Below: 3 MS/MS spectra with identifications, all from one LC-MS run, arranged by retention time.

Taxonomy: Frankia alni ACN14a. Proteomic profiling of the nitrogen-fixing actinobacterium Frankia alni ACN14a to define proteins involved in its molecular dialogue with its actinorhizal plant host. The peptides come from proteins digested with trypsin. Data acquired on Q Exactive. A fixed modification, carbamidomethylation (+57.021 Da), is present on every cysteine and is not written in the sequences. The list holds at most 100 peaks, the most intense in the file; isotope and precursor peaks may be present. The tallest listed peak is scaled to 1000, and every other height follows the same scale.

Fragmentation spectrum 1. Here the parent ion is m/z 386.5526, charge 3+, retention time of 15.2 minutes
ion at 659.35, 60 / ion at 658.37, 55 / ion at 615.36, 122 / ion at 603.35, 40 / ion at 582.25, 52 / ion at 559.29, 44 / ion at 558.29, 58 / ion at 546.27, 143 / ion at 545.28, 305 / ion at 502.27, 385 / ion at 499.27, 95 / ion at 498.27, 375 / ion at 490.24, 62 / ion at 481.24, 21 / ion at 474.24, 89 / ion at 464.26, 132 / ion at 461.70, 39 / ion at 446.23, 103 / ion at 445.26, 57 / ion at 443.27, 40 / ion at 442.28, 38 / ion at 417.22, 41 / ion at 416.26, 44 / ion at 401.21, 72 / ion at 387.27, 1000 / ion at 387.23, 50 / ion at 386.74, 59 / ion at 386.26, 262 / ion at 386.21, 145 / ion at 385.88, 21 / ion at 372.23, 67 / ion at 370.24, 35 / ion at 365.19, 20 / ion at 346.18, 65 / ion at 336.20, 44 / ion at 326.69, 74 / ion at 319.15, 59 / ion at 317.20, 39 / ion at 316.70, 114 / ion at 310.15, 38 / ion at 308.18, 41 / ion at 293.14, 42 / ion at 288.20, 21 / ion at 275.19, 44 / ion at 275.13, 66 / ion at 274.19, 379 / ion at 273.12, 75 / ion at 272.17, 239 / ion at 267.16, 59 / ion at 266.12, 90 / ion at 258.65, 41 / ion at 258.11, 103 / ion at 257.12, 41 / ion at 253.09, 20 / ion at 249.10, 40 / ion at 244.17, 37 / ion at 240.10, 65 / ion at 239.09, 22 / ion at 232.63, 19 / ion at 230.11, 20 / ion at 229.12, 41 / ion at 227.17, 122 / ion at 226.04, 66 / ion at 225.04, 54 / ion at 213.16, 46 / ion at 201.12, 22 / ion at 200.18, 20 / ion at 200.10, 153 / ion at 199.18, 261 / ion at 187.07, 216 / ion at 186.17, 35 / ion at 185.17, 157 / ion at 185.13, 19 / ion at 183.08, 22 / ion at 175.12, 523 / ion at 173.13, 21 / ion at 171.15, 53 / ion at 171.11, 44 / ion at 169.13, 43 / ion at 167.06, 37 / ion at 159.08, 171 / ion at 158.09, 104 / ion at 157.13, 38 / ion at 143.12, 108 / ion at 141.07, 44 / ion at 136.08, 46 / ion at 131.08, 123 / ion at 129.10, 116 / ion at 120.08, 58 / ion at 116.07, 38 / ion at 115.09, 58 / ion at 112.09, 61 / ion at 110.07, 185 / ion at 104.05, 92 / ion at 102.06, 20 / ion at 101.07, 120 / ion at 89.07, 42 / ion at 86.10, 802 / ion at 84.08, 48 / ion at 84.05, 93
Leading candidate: VVHQPVPPER (almost certain, 99%)
PTMs: none
Explained intensity: 19%
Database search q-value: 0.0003
From protein: Glutamate--cysteine ligase EgtA (gshA, Q0RAS7)
Protein's organism: Frankia alni
What each peak is: E-H2O immonium = 84.05; Q immonium = 101.07; E immonium = 102.06; H immonium = 110.07; R-NH3 immonium = 112.09; y1-NH3 = 158.09; a2 = 171.15; y1 = 175.12; b4^2 = 232.63; b3 = 336.20; y3 = 401.21; b4 = 464.26; y4-NH3 = 481.24; y4 = 498.27; y4 isotope = 499.27

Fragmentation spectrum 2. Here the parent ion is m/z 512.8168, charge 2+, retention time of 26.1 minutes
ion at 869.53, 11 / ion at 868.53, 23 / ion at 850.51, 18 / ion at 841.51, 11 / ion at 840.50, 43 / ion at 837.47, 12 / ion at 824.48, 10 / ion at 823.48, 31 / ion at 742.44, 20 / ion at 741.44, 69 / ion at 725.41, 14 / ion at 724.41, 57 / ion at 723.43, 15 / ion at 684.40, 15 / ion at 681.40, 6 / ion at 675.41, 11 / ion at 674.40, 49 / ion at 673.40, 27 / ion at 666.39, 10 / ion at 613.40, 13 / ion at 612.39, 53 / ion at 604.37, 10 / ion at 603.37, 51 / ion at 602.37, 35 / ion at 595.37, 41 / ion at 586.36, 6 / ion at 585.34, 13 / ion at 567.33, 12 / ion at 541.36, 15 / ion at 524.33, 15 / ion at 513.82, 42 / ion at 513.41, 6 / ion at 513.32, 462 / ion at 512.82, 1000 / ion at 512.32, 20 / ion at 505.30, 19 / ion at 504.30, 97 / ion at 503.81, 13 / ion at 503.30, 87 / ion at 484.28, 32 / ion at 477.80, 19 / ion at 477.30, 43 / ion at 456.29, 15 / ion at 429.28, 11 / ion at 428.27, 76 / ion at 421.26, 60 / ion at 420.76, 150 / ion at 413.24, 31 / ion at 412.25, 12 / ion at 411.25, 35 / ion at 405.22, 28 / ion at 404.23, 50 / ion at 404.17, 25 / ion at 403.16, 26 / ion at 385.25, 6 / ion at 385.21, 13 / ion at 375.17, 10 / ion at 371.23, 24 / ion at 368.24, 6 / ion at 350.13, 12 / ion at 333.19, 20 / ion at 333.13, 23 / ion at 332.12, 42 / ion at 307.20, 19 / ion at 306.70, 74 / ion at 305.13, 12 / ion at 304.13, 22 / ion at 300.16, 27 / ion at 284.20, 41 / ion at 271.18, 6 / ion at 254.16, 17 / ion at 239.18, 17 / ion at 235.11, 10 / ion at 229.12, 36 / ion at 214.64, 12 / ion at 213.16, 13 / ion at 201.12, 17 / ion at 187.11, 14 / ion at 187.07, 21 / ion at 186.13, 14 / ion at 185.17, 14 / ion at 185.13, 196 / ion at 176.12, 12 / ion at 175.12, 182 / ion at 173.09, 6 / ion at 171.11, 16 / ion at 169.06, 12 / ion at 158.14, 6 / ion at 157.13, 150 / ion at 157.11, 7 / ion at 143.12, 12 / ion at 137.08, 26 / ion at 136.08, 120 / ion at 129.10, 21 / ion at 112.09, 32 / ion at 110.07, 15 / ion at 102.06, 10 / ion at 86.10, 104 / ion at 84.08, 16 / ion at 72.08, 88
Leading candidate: ALVEAIPRR (almost certain, 99%)
PTMs: none
Explained intensity: 75%
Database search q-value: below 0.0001
From protein: Nitroreductase domain-containing protein (FRAAL1586, Q0RQD4)
Protein's organism: Frankia alni
What each peak is: V immonium = 72.08; L/I immonium = 86.10; E immonium = 102.06; R-NH3 immonium = 112.09; y1-H2O = 157.11; a2 = 157.13; a2 isotope = 158.14; y1 = 175.12; y1 isotope = 176.12; b2 = 185.13; internal LV-CO = 185.17; b2 isotope = 186.13; internal VE-CO = 201.12; internal LV = 213.16; internal VE = 229.12; internal PR = 254.16; y4^2 = 271.18; b3 = 284.20; internal VEA = 300.16; y5^2 = 306.70; y5^2 isotope = 307.20; y6^2 = 371.23; y3-NH3 = 411.25; y3-NH3 isotope = 412.25; b4 = 413.24; y7^2 = 420.76; y7^2 isotope = 421.26; y3 = 428.27; y3 isotope = 429.28; y8^2 = 477.30; y8^2 isotope = 477.80; b5 = 484.28; precursor-H2O^2 = 503.81; precursor^2 = 512.82; precursor^2 isotope = 513.32; precursor^2 2nd isotope = 513.82; y4-NH3 = 524.33; y4 = 541.36; y5-NH3 = 595.37; y5 = 612.39; y5 isotope = 613.40; y6-H2O = 723.43; y6-NH3 = 724.41; y6-NH3 isotope = 725.41; y6 = 741.44; y6 isotope = 742.44; y7-NH3 = 823.48; y7-NH3 isotope = 824.48; y7 = 840.50; y7 isotope = 841.51; b8 = 850.51
Likely also present: EGYAVVAASR (2+), giving b2 = 187.07; y3 = 333.19; b3 = 350.13; y4 = 404.23; y5 = 503.30; y6 = 602.37; y7 = 673.40

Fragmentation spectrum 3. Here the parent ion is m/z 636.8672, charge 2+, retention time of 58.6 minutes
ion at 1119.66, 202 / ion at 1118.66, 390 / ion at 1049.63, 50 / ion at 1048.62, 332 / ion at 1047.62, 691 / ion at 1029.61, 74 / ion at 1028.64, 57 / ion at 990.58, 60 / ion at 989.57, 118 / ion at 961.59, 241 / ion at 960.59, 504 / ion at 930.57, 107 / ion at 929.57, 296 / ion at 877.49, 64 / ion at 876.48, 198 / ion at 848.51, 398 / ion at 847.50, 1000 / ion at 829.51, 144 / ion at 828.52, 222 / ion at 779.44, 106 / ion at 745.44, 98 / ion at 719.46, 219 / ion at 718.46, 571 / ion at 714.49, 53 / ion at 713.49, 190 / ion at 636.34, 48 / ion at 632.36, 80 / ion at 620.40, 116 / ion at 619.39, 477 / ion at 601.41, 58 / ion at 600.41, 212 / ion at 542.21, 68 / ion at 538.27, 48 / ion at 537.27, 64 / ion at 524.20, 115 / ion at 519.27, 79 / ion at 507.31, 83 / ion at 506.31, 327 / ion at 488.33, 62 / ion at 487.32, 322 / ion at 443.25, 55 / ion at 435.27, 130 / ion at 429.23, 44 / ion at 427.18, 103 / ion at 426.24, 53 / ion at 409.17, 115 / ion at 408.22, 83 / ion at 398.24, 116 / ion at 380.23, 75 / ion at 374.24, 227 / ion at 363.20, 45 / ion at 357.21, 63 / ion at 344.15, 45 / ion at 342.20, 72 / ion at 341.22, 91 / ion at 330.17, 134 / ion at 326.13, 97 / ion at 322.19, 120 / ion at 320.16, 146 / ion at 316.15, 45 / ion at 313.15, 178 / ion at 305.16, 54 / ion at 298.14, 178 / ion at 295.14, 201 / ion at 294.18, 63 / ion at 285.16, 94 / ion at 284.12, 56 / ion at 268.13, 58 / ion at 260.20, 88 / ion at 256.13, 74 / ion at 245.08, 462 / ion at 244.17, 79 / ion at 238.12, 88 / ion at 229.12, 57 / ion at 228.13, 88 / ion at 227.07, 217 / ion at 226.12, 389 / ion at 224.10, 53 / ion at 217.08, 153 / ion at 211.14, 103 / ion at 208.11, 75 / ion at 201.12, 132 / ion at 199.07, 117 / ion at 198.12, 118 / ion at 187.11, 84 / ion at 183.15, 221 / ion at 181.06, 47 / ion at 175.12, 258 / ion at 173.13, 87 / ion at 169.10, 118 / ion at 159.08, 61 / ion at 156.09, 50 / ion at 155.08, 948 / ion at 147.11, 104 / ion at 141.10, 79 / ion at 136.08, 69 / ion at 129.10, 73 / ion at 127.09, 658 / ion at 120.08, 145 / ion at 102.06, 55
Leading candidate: GPASLEVLALFR (almost certain, 99%)
PTMs: none
Explained intensity: 63%
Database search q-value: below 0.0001
From protein: tRNA(Ile)-lysidine synthase (hpt, Q0RBH6)
Protein's organism: Frankia alni
What each peak is: E immonium = 102.06; F immonium = 120.08; a2 = 127.09; internal PA-CO = 141.10; b2 = 155.08; b2 isotope = 156.09; internal AS = 159.08; internal PA = 169.10; internal SL-CO = 173.13; y1 = 175.12; a3 = 198.12; internal SL = 201.12; b3-H2O = 208.11; b3 = 226.12; internal EV = 229.12; internal PAS-H2O = 238.12; internal PAS = 256.13; a4 = 285.16; b4-H2O = 295.14; y2-NH3 = 305.16; b4 = 313.15; y2 = 322.19; internal SLE = 330.17; internal LEV = 342.20; a5 = 398.24; b5-H2O = 408.22; b5 = 426.24; internal SLEV = 429.23; y3 = 435.27; y4 = 506.31; y4 isotope = 507.31; b6-H2O = 537.27; b6-H2O isotope = 538.27; y5 = 619.39; y5 isotope = 620.40; y6 = 718.46; y6 isotope = 719.46; y7 = 847.50; y7 isotope = 848.51; y8 = 960.59; y8 isotope = 961.59; y9-H2O = 1029.61; y9 = 1047.62; y9 isotope = 1048.62; y9 2nd isotope = 1049.63; y10 = 1118.66; y10 isotope = 1119.66